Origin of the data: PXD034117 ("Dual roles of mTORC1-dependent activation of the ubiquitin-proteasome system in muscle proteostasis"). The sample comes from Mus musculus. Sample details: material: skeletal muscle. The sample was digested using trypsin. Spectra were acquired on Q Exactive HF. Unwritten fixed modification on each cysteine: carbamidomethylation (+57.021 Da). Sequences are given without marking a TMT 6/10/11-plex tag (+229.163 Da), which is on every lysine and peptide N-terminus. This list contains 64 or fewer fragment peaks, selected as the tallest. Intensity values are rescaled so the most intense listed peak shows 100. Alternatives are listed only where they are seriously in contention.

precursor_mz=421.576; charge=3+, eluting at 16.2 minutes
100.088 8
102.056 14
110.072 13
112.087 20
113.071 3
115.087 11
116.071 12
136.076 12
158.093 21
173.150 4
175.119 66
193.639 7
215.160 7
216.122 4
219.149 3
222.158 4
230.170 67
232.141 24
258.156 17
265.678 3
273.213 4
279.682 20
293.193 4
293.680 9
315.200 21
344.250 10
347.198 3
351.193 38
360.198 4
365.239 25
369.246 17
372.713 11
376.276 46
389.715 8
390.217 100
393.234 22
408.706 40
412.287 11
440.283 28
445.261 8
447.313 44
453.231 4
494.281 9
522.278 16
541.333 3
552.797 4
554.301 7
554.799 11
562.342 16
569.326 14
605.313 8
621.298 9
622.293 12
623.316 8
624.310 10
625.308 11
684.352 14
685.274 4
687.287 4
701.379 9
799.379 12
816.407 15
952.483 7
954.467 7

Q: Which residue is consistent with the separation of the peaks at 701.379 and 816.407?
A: It works out to 115.028, which fits aspartate (D) (residue mass 115.027).

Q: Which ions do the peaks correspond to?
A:
y_1 376.28
y_2 447.31
y_3 562.34
b_1^2 193.64
b_3^2 293.68
b_4 701.38
b_4^2 351.19
b_5 816.41
b_5^2 408.71
b_2-NH3 440.28
b_3-NH3 569.33
b_4-NH3 684.35
b_5-NH3 799.38
immonium E 102.06
immonium R-NH3 112.09
whole tag 230.17

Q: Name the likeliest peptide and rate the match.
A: RAEDDAK (prob. 0.99)

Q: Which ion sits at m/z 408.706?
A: It is b_5^2 at m/z 408.706: the first 5 residues (RAEDD), charge 2+.

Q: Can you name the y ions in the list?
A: y1, y2 and y3.